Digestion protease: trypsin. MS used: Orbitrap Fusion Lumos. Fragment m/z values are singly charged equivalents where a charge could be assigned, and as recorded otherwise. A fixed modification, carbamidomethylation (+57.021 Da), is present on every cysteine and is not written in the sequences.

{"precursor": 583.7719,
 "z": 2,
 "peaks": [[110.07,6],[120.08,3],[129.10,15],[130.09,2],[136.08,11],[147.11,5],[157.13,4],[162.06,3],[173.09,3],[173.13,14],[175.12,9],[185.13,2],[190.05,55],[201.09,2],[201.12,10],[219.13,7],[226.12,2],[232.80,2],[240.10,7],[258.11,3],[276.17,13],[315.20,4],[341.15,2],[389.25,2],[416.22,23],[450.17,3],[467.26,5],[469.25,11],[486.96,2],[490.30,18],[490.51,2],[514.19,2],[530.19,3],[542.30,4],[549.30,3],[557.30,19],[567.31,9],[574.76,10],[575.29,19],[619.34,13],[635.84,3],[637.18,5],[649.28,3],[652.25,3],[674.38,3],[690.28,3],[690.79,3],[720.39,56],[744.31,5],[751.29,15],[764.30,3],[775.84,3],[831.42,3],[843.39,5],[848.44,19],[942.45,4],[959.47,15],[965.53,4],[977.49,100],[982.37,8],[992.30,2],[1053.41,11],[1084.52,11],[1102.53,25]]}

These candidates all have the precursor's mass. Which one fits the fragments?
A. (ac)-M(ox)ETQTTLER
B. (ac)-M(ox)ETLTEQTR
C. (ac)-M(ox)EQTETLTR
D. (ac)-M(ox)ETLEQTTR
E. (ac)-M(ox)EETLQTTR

Result: C, (ac)-M(ox)EQTETLTR. The b and y ions that match come to 5 for A, 5 for B, 9 for C, 5 for D and 5 for E.

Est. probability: 0.99
Peak assignments: 162.06 = a1, 175.12 = y1, 190.05 = b1, 240.10 = internal-EQ-H2O, 258.11 = internal-EQ, 276.17 = y2, 389.25 = y3, 490.30 = y4, 530.19 = b4-H2O, 574.76 = parent-H2O++, 619.34 = y5, 720.39 = y6, 831.42 = y7-NH3, 848.44 = y7, 959.47 = y8-H2O, 977.49 = y8